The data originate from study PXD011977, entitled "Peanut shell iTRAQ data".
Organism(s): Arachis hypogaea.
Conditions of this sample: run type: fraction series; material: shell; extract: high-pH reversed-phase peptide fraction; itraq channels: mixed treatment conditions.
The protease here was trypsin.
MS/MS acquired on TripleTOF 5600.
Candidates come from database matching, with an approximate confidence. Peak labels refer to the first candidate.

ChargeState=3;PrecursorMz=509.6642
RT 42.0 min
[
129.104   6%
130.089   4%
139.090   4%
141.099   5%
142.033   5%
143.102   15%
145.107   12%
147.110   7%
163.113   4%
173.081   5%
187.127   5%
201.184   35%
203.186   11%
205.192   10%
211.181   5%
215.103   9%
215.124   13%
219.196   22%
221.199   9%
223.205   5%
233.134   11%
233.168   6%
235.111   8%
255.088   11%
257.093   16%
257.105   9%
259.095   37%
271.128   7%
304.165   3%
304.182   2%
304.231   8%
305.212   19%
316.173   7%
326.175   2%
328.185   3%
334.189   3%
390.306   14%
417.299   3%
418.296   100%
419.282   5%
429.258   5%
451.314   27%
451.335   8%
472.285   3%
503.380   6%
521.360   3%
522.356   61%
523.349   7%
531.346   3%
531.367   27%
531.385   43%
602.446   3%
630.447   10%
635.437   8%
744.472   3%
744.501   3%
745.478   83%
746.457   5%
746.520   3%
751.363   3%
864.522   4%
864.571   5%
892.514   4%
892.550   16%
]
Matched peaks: int(VD) (215.103), whole tag (305.212), int(IVD) (328.185), a1 (390.306), b1 (418.296), y1 (451.314), a2 (503.380), y2 (522.356), b2 (531.385), a3 (602.446), b3 (630.447), y3 (635.437), b4 (745.478), b5 (892.550)
Top hit: [+304.2054]-LIVDFIAK[+304.2054]
Conf.: very strong
Mods: an iTRAQ 8-plex tag on the N-terminus and an iTRAQ 8-plex tag on K8 | Molecular formula: C59[13C]14H123N15[15N]2O17 | Calculated monoisotopic mass: 1525.9693 Da | Precursor error: +0.9 ppm | Backbone bonds with an ion: 7 of 7 | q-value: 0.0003 | Protein: GDSL esterase/lipase (Ahy_A06g028942, A0A445CS62) | Protein positions: 92-99 | Organism: Arachis hypogaea | Neutral mass: 1525.971 Da